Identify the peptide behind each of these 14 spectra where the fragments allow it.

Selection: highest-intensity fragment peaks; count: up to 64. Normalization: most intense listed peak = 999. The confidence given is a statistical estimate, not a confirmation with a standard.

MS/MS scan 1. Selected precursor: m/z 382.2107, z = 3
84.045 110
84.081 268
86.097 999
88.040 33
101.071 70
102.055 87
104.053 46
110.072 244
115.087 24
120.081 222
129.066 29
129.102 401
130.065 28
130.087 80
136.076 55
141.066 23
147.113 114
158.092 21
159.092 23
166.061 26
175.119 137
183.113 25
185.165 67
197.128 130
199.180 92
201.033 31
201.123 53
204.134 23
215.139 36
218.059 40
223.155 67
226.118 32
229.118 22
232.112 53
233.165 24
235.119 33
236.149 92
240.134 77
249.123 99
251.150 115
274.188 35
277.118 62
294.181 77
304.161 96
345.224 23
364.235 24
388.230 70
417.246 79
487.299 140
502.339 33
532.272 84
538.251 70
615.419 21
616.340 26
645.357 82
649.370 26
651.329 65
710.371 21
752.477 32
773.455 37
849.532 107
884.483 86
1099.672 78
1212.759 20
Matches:
  ELEKLDIER - fairly high
Assignments: {"175.119": "y1", "304.161": "y2", "417.246": "y3", "532.272": "y4", "645.357": "y5", "773.455": "y6", "158.092": "y1-NH3", "884.483": "y7-H2O", "710.371": "b6-H2O", "102.055": "a1", "215.139": "a2", "84.045": "imm. E-H2O", "84.081": "imm. K-NH3", "86.097": "imm. L/I", "88.040": "imm. D"}

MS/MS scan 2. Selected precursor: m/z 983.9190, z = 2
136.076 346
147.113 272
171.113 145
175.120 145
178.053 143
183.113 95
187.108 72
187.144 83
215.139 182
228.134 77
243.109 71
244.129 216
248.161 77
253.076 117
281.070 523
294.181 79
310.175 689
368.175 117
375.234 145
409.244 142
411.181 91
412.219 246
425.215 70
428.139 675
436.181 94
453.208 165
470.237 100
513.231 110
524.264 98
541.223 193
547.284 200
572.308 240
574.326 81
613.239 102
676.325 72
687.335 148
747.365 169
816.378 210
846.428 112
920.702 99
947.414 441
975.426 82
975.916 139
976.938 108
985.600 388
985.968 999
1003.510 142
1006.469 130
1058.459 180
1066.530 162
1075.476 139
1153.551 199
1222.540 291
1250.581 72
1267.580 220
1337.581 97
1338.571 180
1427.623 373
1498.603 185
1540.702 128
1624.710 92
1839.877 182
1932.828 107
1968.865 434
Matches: no confident match

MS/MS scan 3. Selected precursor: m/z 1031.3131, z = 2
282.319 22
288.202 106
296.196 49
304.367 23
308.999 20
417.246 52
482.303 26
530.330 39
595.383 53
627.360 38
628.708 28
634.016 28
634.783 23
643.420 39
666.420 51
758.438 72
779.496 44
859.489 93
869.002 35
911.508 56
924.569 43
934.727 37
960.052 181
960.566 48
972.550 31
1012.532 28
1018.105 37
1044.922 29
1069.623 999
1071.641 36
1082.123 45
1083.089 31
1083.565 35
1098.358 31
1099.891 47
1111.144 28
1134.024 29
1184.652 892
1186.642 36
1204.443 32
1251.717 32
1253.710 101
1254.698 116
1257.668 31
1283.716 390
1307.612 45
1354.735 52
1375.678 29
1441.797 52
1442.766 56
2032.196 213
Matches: no confident match

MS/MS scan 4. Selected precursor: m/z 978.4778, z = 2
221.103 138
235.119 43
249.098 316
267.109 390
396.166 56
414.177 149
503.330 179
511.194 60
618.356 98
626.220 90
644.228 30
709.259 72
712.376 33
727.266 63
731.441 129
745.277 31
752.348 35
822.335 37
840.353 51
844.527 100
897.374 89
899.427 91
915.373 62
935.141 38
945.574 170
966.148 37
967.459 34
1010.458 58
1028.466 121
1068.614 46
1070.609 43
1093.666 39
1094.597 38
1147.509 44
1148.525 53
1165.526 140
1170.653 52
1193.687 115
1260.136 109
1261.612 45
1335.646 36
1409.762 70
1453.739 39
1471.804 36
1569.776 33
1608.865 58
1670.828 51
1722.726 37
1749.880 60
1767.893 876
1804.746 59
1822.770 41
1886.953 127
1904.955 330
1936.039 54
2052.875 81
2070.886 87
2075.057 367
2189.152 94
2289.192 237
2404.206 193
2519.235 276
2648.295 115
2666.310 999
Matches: unknown

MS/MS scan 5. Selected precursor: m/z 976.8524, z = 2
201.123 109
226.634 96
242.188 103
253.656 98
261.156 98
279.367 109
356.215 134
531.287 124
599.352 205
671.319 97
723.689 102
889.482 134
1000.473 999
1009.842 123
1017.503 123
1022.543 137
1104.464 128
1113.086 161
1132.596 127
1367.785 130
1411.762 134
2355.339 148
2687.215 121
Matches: unidentified

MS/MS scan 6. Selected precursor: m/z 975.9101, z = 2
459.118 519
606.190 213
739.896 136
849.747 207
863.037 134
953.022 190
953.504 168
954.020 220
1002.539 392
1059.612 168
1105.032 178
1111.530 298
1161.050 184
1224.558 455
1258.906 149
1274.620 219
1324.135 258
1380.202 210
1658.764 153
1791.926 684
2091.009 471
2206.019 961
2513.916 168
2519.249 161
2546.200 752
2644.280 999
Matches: no reliable match

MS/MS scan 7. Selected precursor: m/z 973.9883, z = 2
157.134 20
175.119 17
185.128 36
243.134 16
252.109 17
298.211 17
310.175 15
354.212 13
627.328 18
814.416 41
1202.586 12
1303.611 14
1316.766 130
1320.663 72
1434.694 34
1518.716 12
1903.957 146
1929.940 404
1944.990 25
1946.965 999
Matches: unidentified

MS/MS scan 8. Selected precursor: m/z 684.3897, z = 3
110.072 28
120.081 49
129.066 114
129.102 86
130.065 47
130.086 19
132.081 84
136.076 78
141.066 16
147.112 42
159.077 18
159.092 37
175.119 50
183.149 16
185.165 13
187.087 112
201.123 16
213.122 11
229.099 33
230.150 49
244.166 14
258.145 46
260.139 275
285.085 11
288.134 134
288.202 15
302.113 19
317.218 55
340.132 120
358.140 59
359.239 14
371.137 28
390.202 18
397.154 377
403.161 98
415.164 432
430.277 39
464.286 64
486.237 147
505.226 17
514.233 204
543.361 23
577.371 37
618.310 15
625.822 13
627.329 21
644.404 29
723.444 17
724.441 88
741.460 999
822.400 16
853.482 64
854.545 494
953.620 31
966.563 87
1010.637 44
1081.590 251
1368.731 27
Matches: no confident match

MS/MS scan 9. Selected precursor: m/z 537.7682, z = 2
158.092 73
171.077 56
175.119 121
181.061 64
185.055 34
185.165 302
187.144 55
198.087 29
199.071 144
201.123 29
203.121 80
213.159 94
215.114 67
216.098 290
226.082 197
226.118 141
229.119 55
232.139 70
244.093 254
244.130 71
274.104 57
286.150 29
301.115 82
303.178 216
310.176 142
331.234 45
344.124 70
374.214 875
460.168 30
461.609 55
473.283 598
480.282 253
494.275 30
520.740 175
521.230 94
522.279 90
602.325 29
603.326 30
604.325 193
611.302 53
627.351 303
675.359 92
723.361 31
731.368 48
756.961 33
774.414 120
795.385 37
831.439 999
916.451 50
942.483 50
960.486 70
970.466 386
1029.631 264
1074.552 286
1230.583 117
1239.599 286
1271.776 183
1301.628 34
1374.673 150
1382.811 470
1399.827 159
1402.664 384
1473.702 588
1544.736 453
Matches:
  NEGFFGLYK - fairly high
Assignments: {"310.176": "y2", "480.282": "y4", "627.351": "y5", "774.414": "y6", "831.439": "y7", "960.486": "y8", "244.093": "b2", "301.115": "b3", "942.483": "y8-H2O", "226.082": "b2-H2O", "216.098": "a2"}

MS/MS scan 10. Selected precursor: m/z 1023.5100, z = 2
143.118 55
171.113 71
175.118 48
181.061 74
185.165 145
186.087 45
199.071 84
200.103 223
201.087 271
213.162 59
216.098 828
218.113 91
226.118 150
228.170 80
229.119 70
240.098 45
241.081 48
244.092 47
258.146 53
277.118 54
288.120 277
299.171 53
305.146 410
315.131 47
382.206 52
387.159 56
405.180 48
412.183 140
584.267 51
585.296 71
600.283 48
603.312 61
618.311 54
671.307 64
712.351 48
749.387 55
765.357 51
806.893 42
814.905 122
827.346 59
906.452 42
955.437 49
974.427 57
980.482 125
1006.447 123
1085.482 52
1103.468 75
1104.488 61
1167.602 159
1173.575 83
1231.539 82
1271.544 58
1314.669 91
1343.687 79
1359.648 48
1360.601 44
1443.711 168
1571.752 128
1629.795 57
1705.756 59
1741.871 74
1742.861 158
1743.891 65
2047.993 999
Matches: unidentified

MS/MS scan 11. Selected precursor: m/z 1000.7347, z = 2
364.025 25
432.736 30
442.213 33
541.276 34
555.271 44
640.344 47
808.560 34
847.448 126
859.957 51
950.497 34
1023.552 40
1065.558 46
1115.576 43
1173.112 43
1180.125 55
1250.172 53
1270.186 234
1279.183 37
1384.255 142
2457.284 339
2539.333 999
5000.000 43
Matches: no confident match

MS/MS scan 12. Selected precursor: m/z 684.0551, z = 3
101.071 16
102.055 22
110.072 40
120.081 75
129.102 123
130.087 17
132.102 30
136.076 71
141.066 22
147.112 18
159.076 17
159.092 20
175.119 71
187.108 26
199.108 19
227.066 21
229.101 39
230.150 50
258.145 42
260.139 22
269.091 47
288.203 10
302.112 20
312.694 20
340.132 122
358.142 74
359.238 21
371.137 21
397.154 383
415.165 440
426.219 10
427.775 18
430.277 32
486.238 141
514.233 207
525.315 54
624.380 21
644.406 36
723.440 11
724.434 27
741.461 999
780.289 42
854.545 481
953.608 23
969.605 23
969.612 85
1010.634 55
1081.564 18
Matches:
  YKVTDFPMVPPLALFLAK - low
Assignments: {"147.112": "y1", "969.612": "y9", "426.219": "b7^2", "129.102": "y1-H2O", "130.087": "y1-NH3", "120.081": "imm. F", "136.076": "imm. Y"}

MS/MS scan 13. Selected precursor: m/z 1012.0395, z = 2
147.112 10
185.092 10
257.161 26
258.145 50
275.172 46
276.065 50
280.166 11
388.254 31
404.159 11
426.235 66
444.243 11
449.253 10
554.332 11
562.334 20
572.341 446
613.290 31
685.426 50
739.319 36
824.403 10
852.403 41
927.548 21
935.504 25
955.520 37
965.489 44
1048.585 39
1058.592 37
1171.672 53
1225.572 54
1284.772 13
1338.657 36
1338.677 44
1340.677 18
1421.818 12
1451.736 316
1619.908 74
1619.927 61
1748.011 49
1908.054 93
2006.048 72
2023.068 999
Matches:
  DC[Carbamidomethyl]KPTHLLMEIIPSLQK - high
Assignments: {"147.112": "y1", "275.172": "y2", "388.254": "y3", "572.341": "y5", "685.426": "y6", "927.548": "y8", "1058.592": "y9", "1171.672": "y10", "1284.772": "y11", "1421.818": "y12", "1619.927": "y14", "1748.011": "y15", "1908.054": "y16", "276.065": "b2", "404.159": "b3", "739.319": "b6", "852.403": "b7", "965.489": "b8", "1225.572": "b10", "613.290": "b10^2", "1338.657": "b11", "1451.736": "b12", "257.161": "y2-H2O", "258.145": "y2-NH3", "554.332": "y5-H2O", "824.403": "a7", "2023.068": "precursor", "185.092": "internal PS", "426.235": "internal PSLQ", "449.253": "internal PTHL", "562.334": "internal PTHLL"}

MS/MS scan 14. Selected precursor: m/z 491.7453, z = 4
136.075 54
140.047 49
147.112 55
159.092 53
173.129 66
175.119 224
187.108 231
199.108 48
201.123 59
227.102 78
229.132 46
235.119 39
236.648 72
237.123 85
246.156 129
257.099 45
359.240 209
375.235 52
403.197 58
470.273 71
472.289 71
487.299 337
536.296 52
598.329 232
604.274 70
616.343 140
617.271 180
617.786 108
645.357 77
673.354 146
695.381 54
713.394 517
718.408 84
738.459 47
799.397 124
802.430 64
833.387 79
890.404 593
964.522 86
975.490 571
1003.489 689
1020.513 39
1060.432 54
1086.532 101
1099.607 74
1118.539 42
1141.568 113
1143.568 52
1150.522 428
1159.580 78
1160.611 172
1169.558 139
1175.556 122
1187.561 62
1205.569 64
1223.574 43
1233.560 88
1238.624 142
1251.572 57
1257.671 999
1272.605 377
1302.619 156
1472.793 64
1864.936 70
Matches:
  HRIEHC[Carbamidomethyl]GLM[Oxidation]TPEQIAR - high
Assignments: {"175.119": "y1", "246.156": "y2", "359.240": "y3", "487.299": "y4", "616.343": "y5", "713.394": "y6", "536.296": "b4", "673.354": "b5", "833.387": "b6", "890.404": "b7", "1003.489": "b8", "1150.522": "b9", "1251.572": "b10", "229.132": "y2-NH3", "470.273": "y4-NH3", "598.329": "y5-H2O", "695.381": "y6-H2O", "1086.532": "b9-CH4SO", "1233.560": "b10-H2O", "645.357": "a5", "975.490": "a8", "1223.574": "a10", "199.108": "internal TP", "227.102": "internal PE"}

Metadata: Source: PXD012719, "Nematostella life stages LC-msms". The analysed material came from Nematostella vectensis. Peptides were generated by digestion with trypsin. Instrument used: Q Exactive. Charge deconvolution was applied to those fragments whose charge was readable.